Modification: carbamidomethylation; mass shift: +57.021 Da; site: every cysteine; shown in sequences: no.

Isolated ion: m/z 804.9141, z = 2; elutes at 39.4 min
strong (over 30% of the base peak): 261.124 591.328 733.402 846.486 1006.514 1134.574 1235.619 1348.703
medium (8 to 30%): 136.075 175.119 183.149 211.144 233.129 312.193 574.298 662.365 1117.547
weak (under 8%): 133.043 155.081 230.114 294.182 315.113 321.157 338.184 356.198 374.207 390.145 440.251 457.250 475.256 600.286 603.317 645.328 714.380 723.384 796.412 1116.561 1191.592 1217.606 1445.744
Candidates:
* YPITQCLAAPGVYR - 0.99
PTMs: only the fixed ones
Precursor error: +0.4 ppm
Backbone bonds with an ion: 11 of 13
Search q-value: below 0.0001
Protein match: Acyl-coenzyme A synthetase ACSM1, mitochondrial (Acsm1, Q91VA0)
Precursor neutral mass: 1607.814 Da
Fragment annotation:
ion	m/z
imm C(cam)	133.043
imm Y	136.075
PG internal	155.081
y1	175.119
PI-CO internal	183.149
PI internal	211.144
TQ internal	230.114
a2	233.129
b2	261.124
PIT-H2O internal	294.182
PIT internal	312.193
y2-NH3	321.157
y2	338.184
b3-H2O	356.198
b3	374.207
TQC internal	390.145
PITQ internal	440.251
b4-H2O	457.250
b4	475.256
y5-NH3	574.298
y5	591.328
PITQC internal	600.286
b5	603.317
y6-NH3	645.328
y6	662.365
y13-H2O 2+	714.380
y13 2+	723.384
y7	733.402
p-NH3 2+	796.412
y8	846.486
y9	1006.514
y10-NH3	1117.547
y10	1134.574
y11-H2O	1217.606
y11	1235.619
y12	1348.703
y13	1445.744

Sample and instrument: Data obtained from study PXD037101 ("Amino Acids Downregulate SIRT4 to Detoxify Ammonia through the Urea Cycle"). Species of origin: Mus musculus. Conditions of this sample: material: liver; extract: carbamyl-lysine peptide immunoenrichment. Digestion protease: trypsin. The spectra come from Orbitrap Fusion Lumos, and fragmentation was by HCD.